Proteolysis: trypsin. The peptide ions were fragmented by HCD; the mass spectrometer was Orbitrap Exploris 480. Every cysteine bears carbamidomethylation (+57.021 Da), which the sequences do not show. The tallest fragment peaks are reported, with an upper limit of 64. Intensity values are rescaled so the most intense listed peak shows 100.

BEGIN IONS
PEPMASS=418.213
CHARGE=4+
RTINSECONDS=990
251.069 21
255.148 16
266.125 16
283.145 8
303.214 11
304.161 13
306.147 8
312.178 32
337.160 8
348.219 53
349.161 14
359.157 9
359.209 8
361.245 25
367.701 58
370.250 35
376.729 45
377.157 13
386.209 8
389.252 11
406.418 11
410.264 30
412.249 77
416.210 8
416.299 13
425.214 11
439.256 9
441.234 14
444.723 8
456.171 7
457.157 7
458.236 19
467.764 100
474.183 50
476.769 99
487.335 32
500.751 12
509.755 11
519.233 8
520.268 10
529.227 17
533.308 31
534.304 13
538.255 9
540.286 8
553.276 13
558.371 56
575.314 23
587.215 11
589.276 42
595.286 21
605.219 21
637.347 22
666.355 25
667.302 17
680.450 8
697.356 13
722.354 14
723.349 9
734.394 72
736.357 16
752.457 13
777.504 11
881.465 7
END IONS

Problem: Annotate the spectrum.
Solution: y_9-H2O^2 = 467.764, y_9^2 = 476.769, y_8^2 = 412.249, y_5 = 558.371, y_6^2 = 348.219, b_4 = 474.183, y_7^2 = 376.729, y_4 = 487.335, y_10^2 = 533.308, b_5 = 605.219, internal AGH = 266.125, y_3 = 416.299, y_7 = 752.457, y_2 = 303.214, b_5-H2O = 587.215, b_3 = 359.157, internal AGHA = 337.160, b_4-H2O = 456.171, b_4-NH3 = 457.157

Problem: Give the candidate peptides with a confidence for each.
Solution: TQEDMLEAGHAALKR
Certainty: very high

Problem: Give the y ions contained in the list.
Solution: y2, y3, y4, y5, y6, y7, y8, y9 and y10.

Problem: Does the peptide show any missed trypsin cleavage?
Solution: The number of missed sites is 1: after K14.

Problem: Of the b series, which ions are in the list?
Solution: b3, b4 and b5.